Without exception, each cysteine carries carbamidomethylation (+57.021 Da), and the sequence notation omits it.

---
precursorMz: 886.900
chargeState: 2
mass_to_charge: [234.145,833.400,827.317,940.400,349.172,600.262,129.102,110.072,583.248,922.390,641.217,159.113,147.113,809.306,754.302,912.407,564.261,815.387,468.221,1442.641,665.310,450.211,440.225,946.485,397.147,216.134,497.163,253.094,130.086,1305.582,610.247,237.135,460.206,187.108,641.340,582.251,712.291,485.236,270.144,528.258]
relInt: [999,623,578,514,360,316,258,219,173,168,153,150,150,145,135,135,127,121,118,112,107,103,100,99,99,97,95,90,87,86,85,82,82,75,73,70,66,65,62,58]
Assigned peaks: 147.11 is y1 +K; 234.15 is y2 +S; 349.17 is y3 +N[+0.9840]; 564.26 is y5 +SQ; 665.31 is y6 +T; 833.40 is y8 +PA; 946.49 is y9 +I; 1305.58 is y12 +DED; 1442.64 is y13 +H; 187.11 is b2 +SV; 468.22 is b5 +GSH; 583.25 is b6 +D; 712.29 is b7 +E; 827.32 is b8 +D; 940.40 is b9 +I; 129.10 is y1-H2O; 130.09 is y1-NH3; 460.21 is y4-NH3; 815.39 is y8-H2O; 450.21 is b5-H2O; 809.31 is b8-H2O; 922.39 is b9-H2O; 159.11 is a2; 216.13 is a3; 440.23 is a5; 912.41 is a9; 253.09 is internal HD; 270.14 is internal PAT; 397.15 is internal GSHD; 485.24 is internal PATSQ; 497.16 is internal HDED; 600.26 is internal PATSQN[+0.9840]; 110.07 is H immonium
Interpretation: SVGSHDEDIPATSQN[+0.9840]SK (prob. 99%)
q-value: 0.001
Order not fixed by the main ion series: S1-V2, G3-S4, P10-A11, S13-Q14

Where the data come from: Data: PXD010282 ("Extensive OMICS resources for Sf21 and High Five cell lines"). The study covers Spodoptera frugiperda and Trichoplusia ni. Peptides were produced with trypsin as the protease. The software merged each recognised isotope cluster into one peak at charge 1.